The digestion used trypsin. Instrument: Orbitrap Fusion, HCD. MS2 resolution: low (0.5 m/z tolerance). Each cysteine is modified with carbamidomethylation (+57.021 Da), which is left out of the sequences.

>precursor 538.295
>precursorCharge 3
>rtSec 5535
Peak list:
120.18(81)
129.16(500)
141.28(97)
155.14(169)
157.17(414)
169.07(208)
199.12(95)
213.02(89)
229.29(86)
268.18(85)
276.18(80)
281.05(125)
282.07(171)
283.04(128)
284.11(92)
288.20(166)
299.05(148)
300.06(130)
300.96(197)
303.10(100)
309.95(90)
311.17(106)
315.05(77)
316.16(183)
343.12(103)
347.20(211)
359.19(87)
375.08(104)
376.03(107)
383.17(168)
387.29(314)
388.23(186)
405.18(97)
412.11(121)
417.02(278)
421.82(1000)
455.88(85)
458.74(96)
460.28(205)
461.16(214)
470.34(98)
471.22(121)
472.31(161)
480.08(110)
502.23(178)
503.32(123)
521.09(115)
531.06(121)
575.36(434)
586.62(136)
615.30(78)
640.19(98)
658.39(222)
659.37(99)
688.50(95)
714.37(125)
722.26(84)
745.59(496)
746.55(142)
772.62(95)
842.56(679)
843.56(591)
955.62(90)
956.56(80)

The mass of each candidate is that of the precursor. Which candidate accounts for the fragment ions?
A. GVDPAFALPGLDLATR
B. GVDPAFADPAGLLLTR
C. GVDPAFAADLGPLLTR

A, sequence GVDPAFALPGLDLATR. The number of matched b and y ions is 12 for A, 6 for B and 6 for C.

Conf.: secure
Marked peaks:
276.18: y2
347.20: y3
460.28: y4
575.36: y5
288.20: y5(2+)
688.50: y6
745.59: y7
842.56: y8
421.82: y8(2+)
955.62: y9
157.17: b2
658.39: b7
129.16: a2
120.18: immonium F
659.37: b7 isotope
746.55: y7 isotope